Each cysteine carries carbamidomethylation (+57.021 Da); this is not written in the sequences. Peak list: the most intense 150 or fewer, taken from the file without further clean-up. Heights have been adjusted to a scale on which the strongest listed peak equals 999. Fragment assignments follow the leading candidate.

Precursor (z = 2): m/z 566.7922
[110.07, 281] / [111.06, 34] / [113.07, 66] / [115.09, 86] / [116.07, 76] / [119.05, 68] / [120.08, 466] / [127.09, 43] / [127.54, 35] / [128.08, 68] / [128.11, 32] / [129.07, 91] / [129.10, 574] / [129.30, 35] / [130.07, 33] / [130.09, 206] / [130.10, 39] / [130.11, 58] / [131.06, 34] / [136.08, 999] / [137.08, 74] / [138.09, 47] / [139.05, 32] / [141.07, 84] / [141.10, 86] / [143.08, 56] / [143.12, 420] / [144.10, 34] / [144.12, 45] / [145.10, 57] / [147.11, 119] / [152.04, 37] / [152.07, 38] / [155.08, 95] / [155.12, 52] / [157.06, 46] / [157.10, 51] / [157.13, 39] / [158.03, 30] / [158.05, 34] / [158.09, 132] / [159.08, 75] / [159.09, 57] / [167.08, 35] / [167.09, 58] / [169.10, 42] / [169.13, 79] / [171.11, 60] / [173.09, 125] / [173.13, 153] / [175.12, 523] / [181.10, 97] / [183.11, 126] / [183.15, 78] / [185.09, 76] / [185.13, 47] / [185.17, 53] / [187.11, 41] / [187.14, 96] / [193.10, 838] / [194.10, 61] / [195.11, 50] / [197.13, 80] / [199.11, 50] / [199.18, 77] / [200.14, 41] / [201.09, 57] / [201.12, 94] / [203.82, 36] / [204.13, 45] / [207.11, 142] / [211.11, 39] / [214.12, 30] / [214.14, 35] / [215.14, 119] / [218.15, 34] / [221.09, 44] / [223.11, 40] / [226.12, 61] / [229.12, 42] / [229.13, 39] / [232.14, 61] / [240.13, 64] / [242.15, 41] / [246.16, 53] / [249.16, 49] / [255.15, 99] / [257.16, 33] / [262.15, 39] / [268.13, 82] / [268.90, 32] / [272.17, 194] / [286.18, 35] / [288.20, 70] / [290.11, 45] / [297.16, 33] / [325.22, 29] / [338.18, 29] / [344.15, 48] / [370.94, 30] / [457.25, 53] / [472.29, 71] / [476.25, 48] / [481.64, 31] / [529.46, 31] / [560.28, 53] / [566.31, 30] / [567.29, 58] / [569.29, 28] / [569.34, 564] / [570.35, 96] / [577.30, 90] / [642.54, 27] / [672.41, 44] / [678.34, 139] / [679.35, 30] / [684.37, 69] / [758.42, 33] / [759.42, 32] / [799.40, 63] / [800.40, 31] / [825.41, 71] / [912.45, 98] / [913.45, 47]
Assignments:
136.08,immonium Y
137.08,immonium Y isotope
158.09,y1-NH3+
175.12,y1+
193.10,a2+
194.10,a2+ isotope
221.09,b2+
255.15,y2-NH3+
272.17,y2+
344.15,internal-LDD
472.29,y4+
569.34,y5+
570.35,y5+ isotope
684.37,y6+
799.40,y7+
800.40,y7+ isotope
ID: GYLDDPTVPR (favoured, 80%); something else (outside chance, 20%)

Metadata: The sample derives from Homo sapiens. Experimental condition: material: post-mortem brain sections (striatum and midbrain, pooled); extract: streptavidin bead capture of BAR-biotinylated proteins. Proteins were subjected to digestion with trypsin. The peptide ions were fragmented by HCD; the mass spectrometer was Orbitrap Fusion.